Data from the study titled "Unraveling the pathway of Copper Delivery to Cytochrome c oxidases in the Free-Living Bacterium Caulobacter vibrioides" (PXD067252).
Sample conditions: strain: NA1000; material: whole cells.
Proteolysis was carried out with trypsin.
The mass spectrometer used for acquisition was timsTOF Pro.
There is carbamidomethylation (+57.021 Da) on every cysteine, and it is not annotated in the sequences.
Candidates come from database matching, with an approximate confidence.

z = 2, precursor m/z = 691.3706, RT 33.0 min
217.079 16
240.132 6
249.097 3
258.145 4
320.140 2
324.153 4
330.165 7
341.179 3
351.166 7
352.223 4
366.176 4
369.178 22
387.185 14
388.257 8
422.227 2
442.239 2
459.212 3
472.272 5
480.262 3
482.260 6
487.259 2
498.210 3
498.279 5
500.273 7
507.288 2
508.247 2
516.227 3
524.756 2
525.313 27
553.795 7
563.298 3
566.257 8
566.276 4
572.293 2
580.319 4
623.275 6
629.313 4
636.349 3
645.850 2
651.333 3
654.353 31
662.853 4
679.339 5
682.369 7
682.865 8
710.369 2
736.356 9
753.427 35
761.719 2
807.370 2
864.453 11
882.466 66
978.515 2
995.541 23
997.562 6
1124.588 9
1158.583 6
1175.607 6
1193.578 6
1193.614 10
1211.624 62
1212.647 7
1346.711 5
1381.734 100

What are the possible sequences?
* GLSEIEVEHAGLK (0.99)

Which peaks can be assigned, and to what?
m/z 217.079: int. SE
m/z 240.132: b3-H2O
m/z 258.145: b3
m/z 330.165: int. LSE
m/z 366.176: int. VEH
m/z 369.178: b4-H2O
m/z 387.185: b4
m/z 388.257: y4
m/z 482.260: b5-H2O
m/z 498.279: y9^2
m/z 500.273: b5
m/z 525.313: y5
m/z 553.795: y10-H2O^2
m/z 629.313: b6
m/z 636.349: y6-H2O
m/z 654.353: y6
m/z 662.853: y12^2
m/z 682.369: parent-H2O^2
m/z 682.865: parent-NH3^2
m/z 710.369: b7-H2O
m/z 753.427: y7
m/z 864.453: y8-H2O
m/z 882.466: y8
m/z 978.515: y9-NH3
m/z 995.541: y9
m/z 1124.588: y10
m/z 1193.614: y11-H2O
m/z 1211.624: y11
m/z 1381.734: parent

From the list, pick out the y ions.
y4, y5, y6, y7, y8, y9, y10, y11 and y12.

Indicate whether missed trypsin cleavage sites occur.
The peptide contains none.

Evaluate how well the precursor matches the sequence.
Calculated m/z 691.3697 implies an error of +1.3 ppm.

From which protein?
Biotin carboxyl carrier protein of acetyl-CoA carboxylase (CCNA_01960, A0A0H3C9I8), residues 32 to 44.